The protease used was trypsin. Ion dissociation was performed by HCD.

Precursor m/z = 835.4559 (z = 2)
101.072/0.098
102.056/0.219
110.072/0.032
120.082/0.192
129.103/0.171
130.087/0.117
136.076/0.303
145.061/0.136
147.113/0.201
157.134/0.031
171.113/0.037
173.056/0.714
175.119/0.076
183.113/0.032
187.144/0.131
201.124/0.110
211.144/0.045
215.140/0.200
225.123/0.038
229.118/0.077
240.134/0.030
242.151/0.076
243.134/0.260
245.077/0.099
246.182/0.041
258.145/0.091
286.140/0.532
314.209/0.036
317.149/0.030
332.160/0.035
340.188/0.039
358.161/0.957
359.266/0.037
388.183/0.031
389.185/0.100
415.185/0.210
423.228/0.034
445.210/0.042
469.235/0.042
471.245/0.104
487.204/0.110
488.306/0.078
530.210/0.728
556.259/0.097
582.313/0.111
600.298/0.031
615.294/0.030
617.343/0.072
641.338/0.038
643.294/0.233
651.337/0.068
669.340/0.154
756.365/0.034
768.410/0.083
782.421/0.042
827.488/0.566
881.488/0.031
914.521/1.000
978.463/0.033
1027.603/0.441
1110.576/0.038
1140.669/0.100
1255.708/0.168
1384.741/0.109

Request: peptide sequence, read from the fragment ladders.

With a charge of 2+, the precursor at m/z 835.4559 amounts to 1668.897 Da as a neutral molecule.

y ions read from the C-terminal end; the starting point is water plus a proton (19.018):
y1 147.113: +128.095 = K
y2 246.182: +99.069 = V
y3 359.266: +113.084 = L/I
y4 488.306: +129.040 = E
y5 617.343: +129.037 = E
y7 827.488: +210.145 = maybe L/I + P; order not shown
y8 914.521: +87.033 = S
y9 1027.603: +113.082 = L/I
y11 1255.708: +228.105 = maybe D + L/I, or E + V, or M + P, or N + N; order not shown
y12 1384.741: +129.033 = E
From the last y ion to the intact peptide (MH+): 285.16 = maybe E + R, or V + W; order not shown

Series: b; read from: N-terminus; start: a proton (1.007):
b(n) 173.056: +172.049 = maybe D + G; order not shown
b(n) 286.140: +113.084 = L/I
b(n) 415.185: +129.045 = E
b(n) 530.210: +115.025 = D
b(n) 643.294: +113.084 = L/I

What the steps support is <172.049>LEDLLS<210.145>EELVK; they leave the rest open. Mass does not tell L from I, so L stands for either.

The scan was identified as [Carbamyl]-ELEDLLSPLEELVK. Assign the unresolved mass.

The gap of 172.049 is [Carbamyl]-E, calculated 172.048.
The gap of 210.145 is PL, calculated 210.137.
Total: 1668.882 Da calculated, 1668.897 Da from the precursor.

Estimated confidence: 99%
Peak annotations: imm. E 102.056; y(1)-H2O 129.103; y(1)-NH3 130.087; a(1) 145.061; y(1) 147.113; b(1) 173.056; int. LS-H2O 183.113; int. LS 201.124; int. PL 211.144; int. LE-CO 215.140; int. LE-H2O 225.123; int. DL 229.118; int. LE 243.134; int. ED 245.077; y(2) 246.182; a(2) 258.145; b(2) 286.140; int. LLS 314.209; int. PLE 340.188; int. LED 358.161; y(3) 359.266; b(3) 415.185; int. LEDL 471.245; y(4) 488.306; b(4) 530.210; int. PLEEL 582.313; y(5) 617.343; b(5) 643.294; y(7) 827.488; y(8) 914.521; y(9) 1027.603; y(11) 1255.708; y(12) 1384.741